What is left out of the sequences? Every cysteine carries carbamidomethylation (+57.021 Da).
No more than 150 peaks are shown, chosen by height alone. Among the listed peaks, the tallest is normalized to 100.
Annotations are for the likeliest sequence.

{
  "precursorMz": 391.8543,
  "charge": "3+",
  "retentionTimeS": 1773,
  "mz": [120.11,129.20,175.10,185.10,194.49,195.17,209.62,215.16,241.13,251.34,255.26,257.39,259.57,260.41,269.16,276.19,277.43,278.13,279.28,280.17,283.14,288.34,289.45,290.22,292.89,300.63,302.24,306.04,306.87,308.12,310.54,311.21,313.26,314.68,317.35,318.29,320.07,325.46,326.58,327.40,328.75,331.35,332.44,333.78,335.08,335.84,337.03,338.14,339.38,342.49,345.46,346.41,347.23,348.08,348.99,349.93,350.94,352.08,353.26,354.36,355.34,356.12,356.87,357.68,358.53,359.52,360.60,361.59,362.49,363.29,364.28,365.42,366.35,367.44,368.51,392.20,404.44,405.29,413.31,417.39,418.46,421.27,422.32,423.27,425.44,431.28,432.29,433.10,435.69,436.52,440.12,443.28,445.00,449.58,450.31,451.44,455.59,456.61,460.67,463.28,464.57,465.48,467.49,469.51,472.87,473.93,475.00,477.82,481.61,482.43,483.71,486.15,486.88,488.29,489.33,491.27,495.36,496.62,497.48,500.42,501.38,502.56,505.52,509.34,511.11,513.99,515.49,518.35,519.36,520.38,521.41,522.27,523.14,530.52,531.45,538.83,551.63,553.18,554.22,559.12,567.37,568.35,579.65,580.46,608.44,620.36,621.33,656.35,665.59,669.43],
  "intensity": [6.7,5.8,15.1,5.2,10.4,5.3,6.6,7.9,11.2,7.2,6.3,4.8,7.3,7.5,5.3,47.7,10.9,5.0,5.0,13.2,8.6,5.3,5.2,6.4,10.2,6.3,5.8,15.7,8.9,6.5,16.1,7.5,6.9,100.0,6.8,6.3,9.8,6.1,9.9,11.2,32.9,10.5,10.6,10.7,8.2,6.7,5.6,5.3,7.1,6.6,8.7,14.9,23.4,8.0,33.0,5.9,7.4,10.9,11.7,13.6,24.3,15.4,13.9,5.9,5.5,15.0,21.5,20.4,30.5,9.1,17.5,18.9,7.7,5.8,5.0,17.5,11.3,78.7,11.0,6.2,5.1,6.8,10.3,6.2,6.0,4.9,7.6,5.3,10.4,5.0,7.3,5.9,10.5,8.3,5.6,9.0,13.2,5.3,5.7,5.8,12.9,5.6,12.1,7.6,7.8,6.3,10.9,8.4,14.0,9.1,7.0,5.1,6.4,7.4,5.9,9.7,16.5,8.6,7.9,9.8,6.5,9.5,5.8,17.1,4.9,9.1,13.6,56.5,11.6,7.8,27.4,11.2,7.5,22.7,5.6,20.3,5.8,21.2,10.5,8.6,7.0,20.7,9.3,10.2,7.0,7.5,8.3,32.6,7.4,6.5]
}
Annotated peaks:
276.19 y2 +TR
405.29 y3 +E
518.35 y4 +I
413.31 y6(2+) +CF
538.83 y8(2+) +NH
509.34 b4
656.35 b5 +F
328.75 b5(2+)
500.42 b8(2+) +IET
175.10 y1 or b3(2+)
120.11 imm(F)
519.36 y4+i
Best match: PNHCFIETR
Confidence: confident
Modified residues: only the fixed ones
Molecular formula: C50H76N16O15S
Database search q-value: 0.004
Observed mass: 1172.541 Da
Peptide ends: one end was not made by the enzyme
Stretches of unproven order: N2-H3

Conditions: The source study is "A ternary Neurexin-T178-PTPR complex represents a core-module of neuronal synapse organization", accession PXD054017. The study covers Mus musculus and Rattus norvegicus. Experimental condition: material: brain membrane fraction; treatment: affinity purification with anti-NXPH1; method: Orbitrap Elite, CID top10. Digestion: trypsin. Ions fragmented via CID. MS2 resolution: low (0.5 m/z tolerance).